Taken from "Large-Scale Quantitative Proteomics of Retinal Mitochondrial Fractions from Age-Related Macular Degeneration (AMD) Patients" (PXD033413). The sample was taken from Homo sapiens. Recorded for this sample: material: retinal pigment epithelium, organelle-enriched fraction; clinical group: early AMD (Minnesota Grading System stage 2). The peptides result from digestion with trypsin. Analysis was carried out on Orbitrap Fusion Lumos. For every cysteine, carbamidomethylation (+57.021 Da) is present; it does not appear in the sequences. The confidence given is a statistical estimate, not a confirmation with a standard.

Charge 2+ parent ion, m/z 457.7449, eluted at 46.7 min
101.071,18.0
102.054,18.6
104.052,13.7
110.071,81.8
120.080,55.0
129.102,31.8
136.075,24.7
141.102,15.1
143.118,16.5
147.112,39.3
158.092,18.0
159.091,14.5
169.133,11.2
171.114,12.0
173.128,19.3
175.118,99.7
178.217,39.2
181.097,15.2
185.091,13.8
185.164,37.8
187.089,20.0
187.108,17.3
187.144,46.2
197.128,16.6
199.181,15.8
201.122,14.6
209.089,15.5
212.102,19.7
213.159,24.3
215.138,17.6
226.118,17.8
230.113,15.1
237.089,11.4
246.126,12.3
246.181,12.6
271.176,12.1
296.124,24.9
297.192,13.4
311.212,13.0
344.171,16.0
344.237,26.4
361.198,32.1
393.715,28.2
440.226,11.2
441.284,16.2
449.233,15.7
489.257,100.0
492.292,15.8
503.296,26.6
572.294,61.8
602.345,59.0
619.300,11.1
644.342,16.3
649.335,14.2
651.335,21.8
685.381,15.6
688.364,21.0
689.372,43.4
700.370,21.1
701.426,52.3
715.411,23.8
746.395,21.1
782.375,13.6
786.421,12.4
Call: GATLNPWR
Est. probability: 0.98
Modifications: none; Elemental formula: C41H63N13O11; Calculated monoisotopic mass: 913.4770 Da; Error: -1.9 ppm; Explained intensity: 22%; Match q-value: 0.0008; Species: Homo sapiens; Measured neutral mass: 913.475 Da
Assignments:
101.071,18.0 a2
102.054,18.6 none
104.052,13.7 none
110.071,81.8 none
120.080,55.0 none
129.102,31.8 none
136.075,24.7 none
141.102,15.1 none
143.118,16.5 none
147.112,39.3 none
158.092,18.0 y1-17
159.091,14.5 imm(W)
169.133,11.2 none
171.114,12.0 none
173.128,19.3 none
175.118,99.7 y1
178.217,39.2 none
181.097,15.2 none
185.091,13.8 none
185.164,37.8 none
187.089,20.0 none
187.108,17.3 none
187.144,46.2 none
197.128,16.6 none
199.181,15.8 none
201.122,14.6 none
209.089,15.5 none
212.102,19.7 b3-18
213.159,24.3 none
215.138,17.6 none
226.118,17.8 none
230.113,15.1 b3
237.089,11.4 none
246.126,12.3 none
246.181,12.6 none
271.176,12.1 none
296.124,24.9 none
297.192,13.4 none
311.212,13.0 none
344.171,16.0 y2-17
344.237,26.4 none
361.198,32.1 y2
393.715,28.2 y6(2+)
440.226,11.2 none
441.284,16.2 none
449.233,15.7 parent-17(2+)
489.257,100.0 none
492.292,15.8 none
503.296,26.6 none
572.294,61.8 y4
602.345,59.0 none
619.300,11.1 none
644.342,16.3 none
649.335,14.2 none
651.335,21.8 none
685.381,15.6 y5
688.364,21.0 none
689.372,43.4 none
700.370,21.1 none
701.426,52.3 none
715.411,23.8 none
746.395,21.1 none
782.375,13.6 none
786.421,12.4 y6